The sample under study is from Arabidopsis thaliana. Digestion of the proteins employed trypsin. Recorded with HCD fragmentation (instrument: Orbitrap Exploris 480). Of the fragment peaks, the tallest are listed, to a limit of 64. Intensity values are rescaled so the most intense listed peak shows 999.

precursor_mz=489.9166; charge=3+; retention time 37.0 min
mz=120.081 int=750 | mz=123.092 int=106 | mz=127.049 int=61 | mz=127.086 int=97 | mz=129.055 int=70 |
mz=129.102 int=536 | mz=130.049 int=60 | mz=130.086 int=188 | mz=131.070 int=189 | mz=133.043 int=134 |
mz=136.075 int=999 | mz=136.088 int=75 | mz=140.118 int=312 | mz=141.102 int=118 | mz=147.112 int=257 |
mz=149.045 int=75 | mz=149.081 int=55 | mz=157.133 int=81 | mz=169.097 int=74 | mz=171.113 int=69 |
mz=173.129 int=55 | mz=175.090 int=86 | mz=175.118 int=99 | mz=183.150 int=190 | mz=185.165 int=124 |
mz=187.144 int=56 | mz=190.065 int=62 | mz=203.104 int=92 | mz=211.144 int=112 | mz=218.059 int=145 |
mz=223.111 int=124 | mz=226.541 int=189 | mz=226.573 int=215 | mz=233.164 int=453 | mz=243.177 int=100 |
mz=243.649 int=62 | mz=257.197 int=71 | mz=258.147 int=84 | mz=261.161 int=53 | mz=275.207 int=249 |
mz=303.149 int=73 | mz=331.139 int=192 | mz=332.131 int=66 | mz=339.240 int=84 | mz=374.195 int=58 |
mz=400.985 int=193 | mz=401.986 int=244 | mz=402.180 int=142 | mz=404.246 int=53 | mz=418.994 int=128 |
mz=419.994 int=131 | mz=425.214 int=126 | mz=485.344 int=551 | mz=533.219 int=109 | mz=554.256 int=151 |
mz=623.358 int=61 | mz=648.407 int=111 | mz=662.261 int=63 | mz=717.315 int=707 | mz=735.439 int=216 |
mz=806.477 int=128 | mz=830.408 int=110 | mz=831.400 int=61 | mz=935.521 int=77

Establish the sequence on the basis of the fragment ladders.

The precursor ion (m/z 489.9166, charge 3+) has a neutral mass of 1466.728 Da.

In the y series, reading runs from the C-terminus and begins at water plus a proton (19.018):
y1 147.112: +128.094 = K
y2 275.207: +128.095 = K
y4 485.344: +210.137 = possibly L/I + P
y5 648.407: +163.063 = Y
y6 735.439: +87.032 = S
y7 806.477: +71.038 = A
y8 935.521: +129.044 = E
From the last y ion up to MH+: 532.21 = a gap of unknown composition

b ions, from the N-terminus, starting at a proton (1.007):
b2 218.059: +217.052 = possibly C(+57.02) + G
b3 331.139: +113.080 = L/I
b4 402.180: +71.041 = A
b5 533.219: +131.039 = M
b6 662.261: +129.042 = E

From these steps alone: (217.052 Da)LAMEASY(210.137 Da)KK. I and L are not distinguished.

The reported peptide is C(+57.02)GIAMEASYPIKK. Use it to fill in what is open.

C(+57.02)G accounts for the 217.052 gap (calc. 217.052).
PI accounts for the 210.137 gap (calc. 210.137).
Whole peptide: calculated 1466.726 Da, measured 1466.728.

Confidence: 0.99
Assignments:
129.10	y1-H2O
130.09	y1-NH3
133.04	a1
136.08	imm. Y
147.11	y1
190.07	a2
218.06	b2
243.18	y4++
257.20	y2-H2O
275.21	y2
303.15	a3
331.14	b3
339.24	int PIK
402.18	b4
485.34	y4
533.22	b5
648.41	y5
662.26	b6
735.44	y6
806.48	y7
935.52	y8